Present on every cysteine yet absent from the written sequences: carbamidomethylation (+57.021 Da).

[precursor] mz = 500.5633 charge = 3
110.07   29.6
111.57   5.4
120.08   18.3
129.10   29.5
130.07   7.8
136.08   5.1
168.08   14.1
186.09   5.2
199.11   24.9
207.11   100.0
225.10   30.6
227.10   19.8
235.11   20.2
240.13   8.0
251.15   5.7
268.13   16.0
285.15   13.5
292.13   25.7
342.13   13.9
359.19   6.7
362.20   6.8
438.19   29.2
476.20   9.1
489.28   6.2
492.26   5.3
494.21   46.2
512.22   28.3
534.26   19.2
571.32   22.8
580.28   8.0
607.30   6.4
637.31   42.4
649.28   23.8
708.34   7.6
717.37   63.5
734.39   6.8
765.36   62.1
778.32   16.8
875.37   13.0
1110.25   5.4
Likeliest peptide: HSWTIPEDGN[+0.9840]SQK
Conf.: 95%
Formula: C64H94N18O24 | Precursor error: -0.5 ppm | Matched intensity: 35% | Protein: Multimerin-1 (MMRN1, Q13201) | Species: Homo sapiens | Order taken from the database: H1-S2, W3-T4, G9-N10, S11-K13
Matched peaks: 110.07 [imm. H]; 129.10 [y(1)-18]; 225.10 [b(2)]; 342.13 [int. PED]; 362.20 [y(3)]; 438.19 [y(8)^2+]; 494.21 [b(4)-18]; 512.22 [b(4)]; 534.26 [y(5)]; 607.30 [b(5)-18]; 649.28 [y(6)]; 778.32 [y(7)]; 875.37 [y(8)]

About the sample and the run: The sample was obtained from Homo sapiens. The digesting enzyme was trypsin. Fragmented using HCD.